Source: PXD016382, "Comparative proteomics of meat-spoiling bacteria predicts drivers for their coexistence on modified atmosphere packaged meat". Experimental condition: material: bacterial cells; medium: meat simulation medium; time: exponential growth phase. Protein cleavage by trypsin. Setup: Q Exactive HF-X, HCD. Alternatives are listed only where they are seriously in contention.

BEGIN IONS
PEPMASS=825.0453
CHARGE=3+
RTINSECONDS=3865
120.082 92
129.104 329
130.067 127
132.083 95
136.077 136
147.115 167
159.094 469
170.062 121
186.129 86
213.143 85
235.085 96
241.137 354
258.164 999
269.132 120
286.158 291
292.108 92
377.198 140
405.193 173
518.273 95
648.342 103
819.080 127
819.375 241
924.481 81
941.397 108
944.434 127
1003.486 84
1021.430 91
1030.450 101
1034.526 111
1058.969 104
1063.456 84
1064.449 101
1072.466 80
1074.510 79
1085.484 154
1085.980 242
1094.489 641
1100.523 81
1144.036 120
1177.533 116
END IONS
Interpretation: WVANDGVDYVLEATGFYTSAEK and a calcium ion in place of two protons (+37.947 Da), position not fixed by the fragments
Confidence: 0.40
Runners-up: none close
Fragment annotation:
147.115 → y1
1003.486 → y9
944.434 → y17++
1058.969 → y19++
1094.489 → y20++
286.158 → b2
129.104 → y1-H2O
1085.484 → y20-H2O++
1085.980 → y20-NH3++
258.164 → a2
819.375 → parent-NH3+++
120.082 → imm. F
136.077 → imm. Y
159.094 → imm. W